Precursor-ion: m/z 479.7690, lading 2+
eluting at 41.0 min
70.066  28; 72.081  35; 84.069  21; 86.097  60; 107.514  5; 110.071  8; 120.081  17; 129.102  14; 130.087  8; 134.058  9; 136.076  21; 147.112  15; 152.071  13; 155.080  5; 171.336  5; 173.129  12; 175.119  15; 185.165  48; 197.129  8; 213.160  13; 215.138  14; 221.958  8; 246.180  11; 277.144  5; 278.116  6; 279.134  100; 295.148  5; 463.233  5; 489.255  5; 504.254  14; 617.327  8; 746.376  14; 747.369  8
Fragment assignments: 175.119: y_1; 504.254: y_4; 746.376: y_6; 213.160: b_2; 185.165: a_2; 72.081: immonium V; 86.097: immonium L/I
First choice: LVELTNNR (98%)
Modifications: none; Backbone bonds with an ion: 3 of 7; Protein match: Lipid II isoglutaminyl synthase (glutamine-hydrolyzing) subunit MurT (murT, Q8DNZ9); Species: Streptococcus pneumoniae; Precursor neutral mass: 957.523 Da; Residues whose order the peaks leave open: L1-V2, E3-L4, T5-N7

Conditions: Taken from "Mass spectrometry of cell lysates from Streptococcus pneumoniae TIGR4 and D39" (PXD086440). Species in the dataset: Streptococcus pneumoniae TIGR4 and Streptococcus pneumoniae D39. The sample: strain: TIGR4; genotype: wild type; material: cell lysate; extract: size-exclusion fractions 4-5, >10 kDa, SDS-PAGE band. Digestion was done with trypsin. MS used: Q Exactive HF.